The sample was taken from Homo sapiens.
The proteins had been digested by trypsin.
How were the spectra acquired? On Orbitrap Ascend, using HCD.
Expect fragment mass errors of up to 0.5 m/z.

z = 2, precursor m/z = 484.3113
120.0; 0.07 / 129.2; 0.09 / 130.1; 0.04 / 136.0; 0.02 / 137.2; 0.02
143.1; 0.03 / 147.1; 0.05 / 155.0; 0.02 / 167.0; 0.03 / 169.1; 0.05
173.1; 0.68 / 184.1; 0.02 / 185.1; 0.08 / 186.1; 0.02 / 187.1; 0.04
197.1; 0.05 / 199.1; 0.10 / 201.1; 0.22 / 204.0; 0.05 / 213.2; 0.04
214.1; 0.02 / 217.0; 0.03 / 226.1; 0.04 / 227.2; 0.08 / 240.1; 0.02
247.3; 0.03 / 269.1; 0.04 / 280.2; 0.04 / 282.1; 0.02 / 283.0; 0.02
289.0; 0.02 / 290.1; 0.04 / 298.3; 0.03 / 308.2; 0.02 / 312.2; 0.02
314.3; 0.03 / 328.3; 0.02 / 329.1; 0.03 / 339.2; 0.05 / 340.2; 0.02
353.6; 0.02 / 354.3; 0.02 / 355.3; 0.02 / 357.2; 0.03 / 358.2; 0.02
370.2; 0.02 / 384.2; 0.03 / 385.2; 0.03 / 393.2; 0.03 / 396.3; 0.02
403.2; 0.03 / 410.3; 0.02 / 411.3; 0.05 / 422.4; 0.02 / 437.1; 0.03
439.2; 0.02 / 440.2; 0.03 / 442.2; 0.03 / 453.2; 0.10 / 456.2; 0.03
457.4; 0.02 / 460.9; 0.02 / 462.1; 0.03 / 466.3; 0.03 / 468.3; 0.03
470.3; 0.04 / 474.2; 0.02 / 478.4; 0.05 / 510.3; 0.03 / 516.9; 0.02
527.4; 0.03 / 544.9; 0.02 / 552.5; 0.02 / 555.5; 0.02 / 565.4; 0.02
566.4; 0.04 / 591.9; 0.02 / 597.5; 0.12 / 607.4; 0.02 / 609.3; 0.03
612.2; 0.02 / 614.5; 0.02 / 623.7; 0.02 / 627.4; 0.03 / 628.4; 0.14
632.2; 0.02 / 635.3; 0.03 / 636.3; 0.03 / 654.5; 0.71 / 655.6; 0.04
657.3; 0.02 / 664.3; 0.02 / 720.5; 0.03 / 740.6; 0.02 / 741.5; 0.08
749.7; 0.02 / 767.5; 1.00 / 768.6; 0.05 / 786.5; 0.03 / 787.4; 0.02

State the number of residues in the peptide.
Peptide length = 9 residues.

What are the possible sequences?
  TVIGSVLLR[Label:13C(6)15N(4)] [99%]

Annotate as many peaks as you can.
y1 185.1, y2 298.3, y3 411.3, y5 597.5, y6 654.5, y7 767.5, b2 201.1, b3 314.3, a2 173.1, y6 isotope 655.6, y7 isotope 768.6

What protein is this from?
AP-3 complex subunit beta-1 (AP3B1, O00203), residues 1077 to 1085.